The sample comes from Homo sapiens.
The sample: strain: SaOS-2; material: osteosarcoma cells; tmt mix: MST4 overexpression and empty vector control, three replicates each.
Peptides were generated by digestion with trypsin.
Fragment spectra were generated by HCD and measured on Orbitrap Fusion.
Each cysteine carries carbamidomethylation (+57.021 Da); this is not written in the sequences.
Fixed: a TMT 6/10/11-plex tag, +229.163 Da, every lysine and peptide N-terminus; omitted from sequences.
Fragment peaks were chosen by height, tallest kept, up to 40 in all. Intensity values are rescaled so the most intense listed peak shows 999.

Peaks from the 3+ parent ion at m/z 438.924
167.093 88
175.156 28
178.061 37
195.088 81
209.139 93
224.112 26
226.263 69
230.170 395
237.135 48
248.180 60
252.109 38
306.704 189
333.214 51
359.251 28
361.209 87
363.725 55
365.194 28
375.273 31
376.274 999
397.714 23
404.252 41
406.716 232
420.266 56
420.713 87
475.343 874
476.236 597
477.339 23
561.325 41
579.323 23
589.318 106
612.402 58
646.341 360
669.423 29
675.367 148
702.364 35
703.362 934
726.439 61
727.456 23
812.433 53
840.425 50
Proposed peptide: MDLGGHVK (very strong)
Formula: C52[13C]8H101N13[15N]2O15S; Explained intensity: 89%; From protein: ERBB receptor feedback inhibitor 1 (ERRFI1, Q9UJM3); Protein positions: 445-452; Organism: Homo sapiens
Peak identities:
* 167.093 = GH-CO internal
* 195.088 = GH internal
* 209.139 = HV-CO internal
* 230.170 = whole tag
* 237.135 = HV internal
* 252.109 = GGH internal
* 306.704 = y3^2
* 333.214 = a1
* 359.251 = y1-NH3
* 361.209 = b1
* 363.725 = y5^2
* 365.194 = LGGH internal
* 376.274 = y1
* 420.266 = y6^2
* 420.713 = b6^2
* 475.343 = y2
* 476.236 = b2
* 561.325 = a3
* 589.318 = b3
* 612.402 = y3
* 646.341 = b4
* 669.423 = y4
* 675.367 = a5
* 703.362 = b5
* 726.439 = y5
* 840.425 = b6